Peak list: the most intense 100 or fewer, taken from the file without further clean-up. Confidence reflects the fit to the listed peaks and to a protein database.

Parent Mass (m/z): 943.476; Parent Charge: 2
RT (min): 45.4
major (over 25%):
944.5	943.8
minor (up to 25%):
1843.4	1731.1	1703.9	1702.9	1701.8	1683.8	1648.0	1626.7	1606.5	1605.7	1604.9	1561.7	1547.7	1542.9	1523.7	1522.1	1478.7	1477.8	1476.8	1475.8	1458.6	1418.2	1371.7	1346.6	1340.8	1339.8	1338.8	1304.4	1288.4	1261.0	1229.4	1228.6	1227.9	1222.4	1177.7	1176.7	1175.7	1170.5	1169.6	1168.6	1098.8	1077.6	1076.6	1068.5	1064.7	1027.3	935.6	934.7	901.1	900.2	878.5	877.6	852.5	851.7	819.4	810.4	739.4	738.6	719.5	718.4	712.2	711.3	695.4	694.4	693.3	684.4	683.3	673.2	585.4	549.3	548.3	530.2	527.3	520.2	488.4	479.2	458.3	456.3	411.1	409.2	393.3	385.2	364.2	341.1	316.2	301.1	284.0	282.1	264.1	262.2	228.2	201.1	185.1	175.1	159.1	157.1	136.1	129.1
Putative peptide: SPPEHYVQETPLVFSR
Certainty: firm
Also possible: none close
Modified residues: none | Theoretical neutral mass: 1884.9370 Da | Intensity explained: 39% | Source protein: Adenomatous polyposis coli protein (Apc, Q61315) | Species: Mus musculus | Observed mass: 1884.937 Da | Residues whose order the peaks leave open: Q8-E9, P11-V13
Labelled peaks:
900.2,y15(2+)
934.7,precursor-H2O(2+)
851.7,y14(2+)
1175.7,y10
157.1,a2
1338.8,y11
1176.7,y10 13C
1076.6,y9
1339.8,y11 13C
738.6,y12(2+)
185.1,b2
1077.6,y9 13C
711.3,b6
819.4,y7
548.3,b5
718.4,y6
810.4,b7
409.2,y3
264.1,b3-H2O
1168.6,b10
175.1,y1
719.5,y6 13C
520.2,a5
411.1,b4
712.2,b6 13C
530.2,b5-H2O
549.3,b5 13C
136.1,Y immonium
683.3,a6
693.3,b6-H2O
1475.8,y12
262.2,y2
282.1,b3
393.3,b4-H2O
1702.9,y14 13C
1701.8,y14
1477.8,b13
1476.8,y12 13C
1604.9,y13
1605.7,y13 13C
1478.7,b13 13C

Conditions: Sample origin: Mus musculus. The study examines the order of chromatin and transcription changes during X chromosome loss of activity, induced by doxycycline-driven Xist expression in female mouse embryonic stem cells. To find HDAC3 interaction partners, anti-FLAG immunoprecipitations from endogenously 3xFLAG-tagged HDAC3 cells were compared with untagged parental cells by label-free mass spectrometry, in five replicates each. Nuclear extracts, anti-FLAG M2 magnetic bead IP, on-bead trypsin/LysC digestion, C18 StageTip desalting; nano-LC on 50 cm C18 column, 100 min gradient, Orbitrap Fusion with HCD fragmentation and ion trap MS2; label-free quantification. Recorded for this sample: strain: TX1072 female embryonic stem cell line or derived clone; material: embryonic stem cell nuclear extract; extract: anti-FLAG immunoprecipitation, on-bead digest. Protein cleavage by trypsin. Spectra were acquired by HCD fragmentation; the instrument was Orbitrap Fusion. Fragment tolerance: 0.5 m/z.